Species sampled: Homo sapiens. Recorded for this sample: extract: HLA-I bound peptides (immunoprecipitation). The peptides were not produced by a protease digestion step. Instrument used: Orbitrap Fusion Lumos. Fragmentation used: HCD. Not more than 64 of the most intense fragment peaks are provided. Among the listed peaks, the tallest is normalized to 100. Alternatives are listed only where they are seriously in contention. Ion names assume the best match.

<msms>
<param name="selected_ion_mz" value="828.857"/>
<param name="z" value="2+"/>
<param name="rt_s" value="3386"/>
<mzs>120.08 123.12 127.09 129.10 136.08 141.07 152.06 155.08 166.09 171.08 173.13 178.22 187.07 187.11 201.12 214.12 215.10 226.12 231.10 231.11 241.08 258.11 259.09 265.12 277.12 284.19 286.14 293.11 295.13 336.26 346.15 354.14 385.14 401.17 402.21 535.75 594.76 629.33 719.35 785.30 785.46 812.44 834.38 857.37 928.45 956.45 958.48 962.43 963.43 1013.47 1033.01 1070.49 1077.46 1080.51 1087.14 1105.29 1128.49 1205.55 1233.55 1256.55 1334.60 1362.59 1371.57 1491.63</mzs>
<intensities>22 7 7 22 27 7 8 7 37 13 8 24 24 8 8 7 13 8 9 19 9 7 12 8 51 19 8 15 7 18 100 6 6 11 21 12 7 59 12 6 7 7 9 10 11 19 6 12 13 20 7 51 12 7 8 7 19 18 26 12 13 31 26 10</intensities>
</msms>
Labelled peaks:
mz,ion
166.09,y1
295.13,y2
1013.47,y8
1128.49,y9
1256.55,y10
1371.57,y11
187.07,b2
286.14,b3
401.17,b4
857.37,b8
956.45,b9
1070.49,b10
535.75,b10 2+
1233.55,b11
1362.59,b12
1491.63,b13
277.12,y2-H2O
928.45,a9
1205.55,a11
1334.60,a12
187.11,internal DV-CO
214.12,internal VN
215.10,internal DV
231.10,internal EE-CO
241.08,internal EE-H2O
259.09,internal EE
265.12,internal YE-CO
293.11,internal YE
120.08,imm. F
136.08,imm. Y
Matches: {"ADVDQDGRVNYEEF": 0.90}
PTMs: none | Theoretical neutral mass: 1655.7063 Da | Matched intensity: 52% | Backbone bonds with an ion: 11 of 13 | Neutral mass: 1655.699 Da | Order not shown by the fragments: A1-D2, G7-R8